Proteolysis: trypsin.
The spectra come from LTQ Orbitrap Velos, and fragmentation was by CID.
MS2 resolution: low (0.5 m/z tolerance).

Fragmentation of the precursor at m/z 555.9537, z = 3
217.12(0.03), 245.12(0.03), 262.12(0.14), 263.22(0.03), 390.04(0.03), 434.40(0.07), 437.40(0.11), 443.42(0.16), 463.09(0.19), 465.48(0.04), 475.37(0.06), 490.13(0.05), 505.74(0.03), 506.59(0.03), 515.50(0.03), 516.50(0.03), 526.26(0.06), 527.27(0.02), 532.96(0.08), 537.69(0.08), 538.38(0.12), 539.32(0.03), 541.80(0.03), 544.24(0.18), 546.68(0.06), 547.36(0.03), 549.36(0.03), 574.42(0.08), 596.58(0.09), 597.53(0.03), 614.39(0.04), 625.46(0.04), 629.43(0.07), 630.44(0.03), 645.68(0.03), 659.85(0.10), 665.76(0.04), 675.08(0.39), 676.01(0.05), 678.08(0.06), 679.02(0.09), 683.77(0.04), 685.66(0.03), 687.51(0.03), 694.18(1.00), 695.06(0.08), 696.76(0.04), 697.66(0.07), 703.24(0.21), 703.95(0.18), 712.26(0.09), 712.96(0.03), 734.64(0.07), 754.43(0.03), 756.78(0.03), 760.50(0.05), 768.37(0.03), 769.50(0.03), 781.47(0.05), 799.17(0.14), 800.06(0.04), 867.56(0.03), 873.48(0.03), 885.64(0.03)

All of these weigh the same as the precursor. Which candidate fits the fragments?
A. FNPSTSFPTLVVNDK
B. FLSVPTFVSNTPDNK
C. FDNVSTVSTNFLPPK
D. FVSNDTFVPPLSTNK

The answer is A.

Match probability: 0.99
Annotation: 475.37 -> y4 | 574.42 -> y5 | 687.51 -> y6 | 885.64 -> y8 | 443.42 -> y8^2+ | 547.36 -> b5 | 781.47 -> b7 | 596.58 -> b11^2+ | 262.12 -> y2 or b2 | 694.18 -> b13-H2O^2+ or y13-H2O^2+ | 703.24 -> y13^2+ or b13^2+